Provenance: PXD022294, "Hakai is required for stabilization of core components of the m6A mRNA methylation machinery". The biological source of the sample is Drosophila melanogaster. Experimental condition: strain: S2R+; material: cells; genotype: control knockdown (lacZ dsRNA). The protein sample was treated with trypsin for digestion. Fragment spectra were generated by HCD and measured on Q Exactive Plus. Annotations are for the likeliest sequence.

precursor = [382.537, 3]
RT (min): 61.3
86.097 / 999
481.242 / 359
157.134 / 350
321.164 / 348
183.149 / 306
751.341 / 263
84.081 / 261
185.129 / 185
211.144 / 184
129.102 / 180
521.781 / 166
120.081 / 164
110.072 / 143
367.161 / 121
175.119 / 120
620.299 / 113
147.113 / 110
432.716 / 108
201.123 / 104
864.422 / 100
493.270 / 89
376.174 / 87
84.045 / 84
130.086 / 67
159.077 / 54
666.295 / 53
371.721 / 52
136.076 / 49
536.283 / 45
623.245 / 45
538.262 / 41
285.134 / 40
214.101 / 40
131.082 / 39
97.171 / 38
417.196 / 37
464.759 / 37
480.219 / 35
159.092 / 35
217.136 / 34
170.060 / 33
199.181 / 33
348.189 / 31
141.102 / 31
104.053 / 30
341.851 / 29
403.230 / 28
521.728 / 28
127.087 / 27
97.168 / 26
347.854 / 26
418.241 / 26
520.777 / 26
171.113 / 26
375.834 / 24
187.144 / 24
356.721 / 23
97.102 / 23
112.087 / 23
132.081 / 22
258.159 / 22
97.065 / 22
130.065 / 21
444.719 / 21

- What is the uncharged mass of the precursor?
  First m/z − 1.00728, then × 3: 1144.589 Da.

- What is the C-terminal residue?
  The residue is lysine (K).

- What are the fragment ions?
  y1 +K	147.113
y3 +RD	418.241
y5 +SD	620.299
y6 +M	751.341
y6 2+	376.174
y7 +L	864.422
y7 2+	432.716
y8 2+ +P	481.242
y8 3+	321.164
b2 +LA	185.129
y1-H2O	129.102
y1-NH3	130.086
a2	157.134
internal PL-CO	183.149
internal PL	211.144
immonium K-NH3	84.081
immonium L/I	86.097
immonium M	104.053
immonium R-NH3	112.087

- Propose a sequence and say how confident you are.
  - LAPLMSDRDK | high